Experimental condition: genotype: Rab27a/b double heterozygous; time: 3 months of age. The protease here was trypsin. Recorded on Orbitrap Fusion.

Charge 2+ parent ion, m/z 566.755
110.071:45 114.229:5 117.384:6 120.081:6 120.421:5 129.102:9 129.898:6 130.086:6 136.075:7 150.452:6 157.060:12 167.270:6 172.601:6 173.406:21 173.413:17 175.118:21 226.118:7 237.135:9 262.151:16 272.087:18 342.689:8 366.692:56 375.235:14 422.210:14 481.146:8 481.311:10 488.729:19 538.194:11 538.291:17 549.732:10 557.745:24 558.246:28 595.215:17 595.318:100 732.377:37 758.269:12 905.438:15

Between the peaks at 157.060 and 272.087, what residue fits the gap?
The gap is 115.027, which matches aspartate (D), residue mass 115.027.

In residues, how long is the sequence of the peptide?
A total of 9 residues.

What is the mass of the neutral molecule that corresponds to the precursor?
1131.495 Da; that is (m/z − 1.00728) times 2.

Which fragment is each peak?
y1 +R = 175.118, y2 +S = 262.151, y3 +I = 375.235, y4 +Y = 538.291, y5 +G = 595.318, y6 +H = 732.377, y6^2 = 366.692, y8^2 +DE = 488.729, b1 +[+27.9949]-Q = 157.060, b2 +D = 272.087, b4 +EH = 538.194, b5 +G = 595.215, b6 +Y = 758.269, y7-18^2 = 422.210, precursor-18^2 = 557.745, precursor-17^2 = 558.246, immonium H = 110.071, immonium Y = 136.075

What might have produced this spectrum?
[+27.9949]-QDEHGYISR - probable, 90%

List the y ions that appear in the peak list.
y1, y2, y3, y4, y5, y6 and y8.